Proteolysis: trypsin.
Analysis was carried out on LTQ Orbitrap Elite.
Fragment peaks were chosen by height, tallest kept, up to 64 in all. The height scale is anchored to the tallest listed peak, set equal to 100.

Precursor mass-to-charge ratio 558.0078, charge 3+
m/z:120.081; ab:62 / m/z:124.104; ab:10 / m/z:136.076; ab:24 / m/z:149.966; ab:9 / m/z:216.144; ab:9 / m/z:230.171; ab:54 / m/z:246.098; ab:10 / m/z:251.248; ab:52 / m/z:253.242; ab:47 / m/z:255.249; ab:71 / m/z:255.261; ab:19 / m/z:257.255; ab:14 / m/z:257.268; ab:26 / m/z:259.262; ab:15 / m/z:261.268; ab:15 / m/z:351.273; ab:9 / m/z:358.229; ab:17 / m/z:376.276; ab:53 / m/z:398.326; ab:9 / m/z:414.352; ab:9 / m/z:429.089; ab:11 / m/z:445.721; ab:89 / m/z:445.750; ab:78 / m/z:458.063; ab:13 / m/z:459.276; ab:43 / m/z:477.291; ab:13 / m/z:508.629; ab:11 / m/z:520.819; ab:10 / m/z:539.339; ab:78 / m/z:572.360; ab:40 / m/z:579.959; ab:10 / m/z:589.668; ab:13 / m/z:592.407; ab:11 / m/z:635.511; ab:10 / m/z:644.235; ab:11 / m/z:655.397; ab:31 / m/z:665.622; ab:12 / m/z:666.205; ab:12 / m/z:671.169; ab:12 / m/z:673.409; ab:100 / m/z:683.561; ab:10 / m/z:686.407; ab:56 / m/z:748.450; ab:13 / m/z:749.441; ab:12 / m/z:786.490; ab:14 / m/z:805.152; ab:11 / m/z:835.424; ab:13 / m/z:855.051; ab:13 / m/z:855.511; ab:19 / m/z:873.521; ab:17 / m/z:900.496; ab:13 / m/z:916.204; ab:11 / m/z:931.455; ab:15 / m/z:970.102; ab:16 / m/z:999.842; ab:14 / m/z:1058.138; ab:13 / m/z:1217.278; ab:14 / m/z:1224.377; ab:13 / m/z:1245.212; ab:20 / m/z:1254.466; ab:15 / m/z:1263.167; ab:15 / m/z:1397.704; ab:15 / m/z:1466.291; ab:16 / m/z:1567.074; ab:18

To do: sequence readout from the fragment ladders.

Precursor (3+) at m/z 558.0078: neutral mass 1671.002 Da.

y series, read from the C-terminus, starting from water plus a proton (19.018):
y1 376.276: +357.258 = K(+229.16)
y2 539.339: +163.063 = Y
y3 686.407: +147.068 = F
Between the last y ion and the whole peptide (MH+): 985.60 = a gap (residues unknown)

b ladder, read from the N-terminal end, beginning with a proton (1.007):
b1 358.229: +357.222 = Q with the terminal +229.16
b2 459.276: +101.047 = T
b3 572.360: +113.084 = L/I
b4 673.409: +101.049 = T
b5 786.490: +113.081 = L/I
b6 873.521: +87.031 = S

The complement of y 686.407 lies 113.09 from b 873.521: L/I

The matched peptide reads [TMT6plex]-QTLTLSLFYK[TMT6plex] and has a calculated mass of 1671.001 Da. The steps do not tell L from I, so the letters chosen there are not shown by the ladders.

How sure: 99%
Peak annotations: b4 (673.409), y2 (539.339), imm(F) (120.081), y3 (686.407), intact tag (230.171), y1 (376.276), b2 (459.276), b3 (572.360), b4-H2O (655.397), imm(Y) (136.076), b6-H2O (855.511), b6 (873.521), b1 (358.229), b5 (786.490)